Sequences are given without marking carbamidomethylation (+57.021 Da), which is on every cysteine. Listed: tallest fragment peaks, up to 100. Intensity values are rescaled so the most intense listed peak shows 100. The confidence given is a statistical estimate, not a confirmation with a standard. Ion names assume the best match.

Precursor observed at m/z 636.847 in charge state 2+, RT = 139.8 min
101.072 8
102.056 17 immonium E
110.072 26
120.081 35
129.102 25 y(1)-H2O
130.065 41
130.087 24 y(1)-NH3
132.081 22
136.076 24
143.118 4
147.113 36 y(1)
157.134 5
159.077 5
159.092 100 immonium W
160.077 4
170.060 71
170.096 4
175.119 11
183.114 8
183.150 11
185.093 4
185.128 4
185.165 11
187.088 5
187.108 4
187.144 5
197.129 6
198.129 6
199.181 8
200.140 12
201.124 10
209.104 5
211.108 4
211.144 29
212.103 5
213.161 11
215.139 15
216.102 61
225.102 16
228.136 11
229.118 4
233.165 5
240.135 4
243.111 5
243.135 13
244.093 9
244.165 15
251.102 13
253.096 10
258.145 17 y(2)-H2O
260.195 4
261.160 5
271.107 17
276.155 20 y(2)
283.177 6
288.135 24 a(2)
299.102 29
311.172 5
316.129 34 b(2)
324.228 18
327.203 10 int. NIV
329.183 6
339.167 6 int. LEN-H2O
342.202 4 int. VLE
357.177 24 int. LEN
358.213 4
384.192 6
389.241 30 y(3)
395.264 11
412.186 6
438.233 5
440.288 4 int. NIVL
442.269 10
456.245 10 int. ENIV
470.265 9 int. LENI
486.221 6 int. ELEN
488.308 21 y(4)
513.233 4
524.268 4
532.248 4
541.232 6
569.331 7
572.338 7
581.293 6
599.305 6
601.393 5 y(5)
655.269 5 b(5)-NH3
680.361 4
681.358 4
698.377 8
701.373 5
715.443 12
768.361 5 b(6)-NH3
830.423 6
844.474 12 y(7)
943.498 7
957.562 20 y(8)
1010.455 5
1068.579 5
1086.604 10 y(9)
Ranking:
- WELENIVLEK	99%
Elemental formula: C59H93N13O18
Monoisotopic mass: 1271.6762 Da
Bonds covered: 8 of 9
Taxon: Caenorhabditis elegans
Measured neutral mass: 1271.679 Da

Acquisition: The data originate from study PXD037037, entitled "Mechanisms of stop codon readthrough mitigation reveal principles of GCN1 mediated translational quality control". Species listed for the study: Caenorhabditis elegans and Homo sapiens. Digested with trypsin. Instrument: Q Exactive HF (fragmentation by HCD).